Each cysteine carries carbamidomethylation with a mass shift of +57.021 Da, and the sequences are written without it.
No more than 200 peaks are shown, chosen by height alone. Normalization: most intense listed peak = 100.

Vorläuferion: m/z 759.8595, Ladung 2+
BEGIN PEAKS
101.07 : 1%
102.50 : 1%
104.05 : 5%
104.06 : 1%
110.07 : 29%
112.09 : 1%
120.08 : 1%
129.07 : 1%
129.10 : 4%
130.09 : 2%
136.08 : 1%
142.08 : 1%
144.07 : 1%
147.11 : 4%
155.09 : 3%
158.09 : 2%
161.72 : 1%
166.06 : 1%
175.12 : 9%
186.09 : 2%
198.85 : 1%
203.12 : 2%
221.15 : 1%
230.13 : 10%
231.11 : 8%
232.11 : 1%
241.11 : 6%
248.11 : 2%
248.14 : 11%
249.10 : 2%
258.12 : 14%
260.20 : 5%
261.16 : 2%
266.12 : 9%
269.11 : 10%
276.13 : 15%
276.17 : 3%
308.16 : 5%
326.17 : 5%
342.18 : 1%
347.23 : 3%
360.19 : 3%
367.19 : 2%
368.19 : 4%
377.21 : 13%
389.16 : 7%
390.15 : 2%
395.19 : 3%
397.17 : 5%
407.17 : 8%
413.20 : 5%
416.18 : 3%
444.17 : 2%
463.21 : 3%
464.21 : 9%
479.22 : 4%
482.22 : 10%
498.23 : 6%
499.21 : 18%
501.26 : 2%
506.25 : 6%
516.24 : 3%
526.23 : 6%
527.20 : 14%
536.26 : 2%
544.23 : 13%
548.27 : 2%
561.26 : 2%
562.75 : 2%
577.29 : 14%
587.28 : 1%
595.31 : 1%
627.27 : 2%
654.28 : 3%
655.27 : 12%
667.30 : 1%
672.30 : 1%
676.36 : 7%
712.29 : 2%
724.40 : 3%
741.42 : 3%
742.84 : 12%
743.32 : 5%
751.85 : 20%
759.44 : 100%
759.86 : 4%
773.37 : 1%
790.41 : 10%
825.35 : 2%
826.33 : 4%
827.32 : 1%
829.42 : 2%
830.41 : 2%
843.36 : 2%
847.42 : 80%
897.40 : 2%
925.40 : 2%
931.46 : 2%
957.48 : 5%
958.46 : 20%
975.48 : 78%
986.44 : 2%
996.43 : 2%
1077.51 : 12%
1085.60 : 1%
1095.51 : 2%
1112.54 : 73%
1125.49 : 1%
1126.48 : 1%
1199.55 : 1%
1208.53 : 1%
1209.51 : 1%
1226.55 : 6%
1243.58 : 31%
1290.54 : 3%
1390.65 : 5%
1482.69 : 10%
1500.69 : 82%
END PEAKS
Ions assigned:
175.12 y1
276.17 y2
377.21 y3
506.25 y4
577.29 y5
676.36 y6
790.41 y7
847.42 y8
975.48 y9
1112.54 y10
1243.58 y11
1390.65 y12
276.13 b2
407.17 b3
544.23 b4
843.36 b7
158.09 y1-NH3
360.19 y3-NH3
773.37 y7-NH3
829.42 y8-H2O
830.41 y8-NH3
957.48 y9-H2O
958.46 y9-NH3
1095.51 y10-NH3
548.27 y10-NH3^2
1226.55 y11-NH3
258.12 b2-H2O
389.16 b3-H2O
390.15 b3-NH3
526.23 b4-H2O
527.20 b4-NH3
654.28 b5-H2O
655.27 b5-NH3
712.29 b6-NH3
825.35 b7-H2O
826.33 b7-NH3
925.40 b8-NH3
463.21 b8-NH3^2
996.43 b9-NH3
498.23 b9-H2O^2
1125.49 b10-NH3
562.75 b10-H2O^2
101.07 a1
248.14 a2
516.24 a4
759.86 prec^2
241.11 MH-CO internal
266.12 HQ internal
269.11 MH internal
397.17 MHQ internal
416.18 FMH internal
104.05 Imm-M
110.07 Imm-H
112.09 Imm-R-NH3
120.08 Imm-F
Proposed peptides:
#1 QFMHQGNVAETTR, 0.99
Formula: C63H99N21O21S
Error: -0.0 ppm
Explained intensity: 59%
Bond coverage: 12 of 12
Observed mass: 1517.704 Da
Order not shown by the fragments: none

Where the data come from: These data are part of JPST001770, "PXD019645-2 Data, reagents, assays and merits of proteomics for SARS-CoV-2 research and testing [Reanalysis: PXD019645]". Peptides were generated by digestion with trypsin. Instrument of acquisition: Orbitrap Fusion Lumos.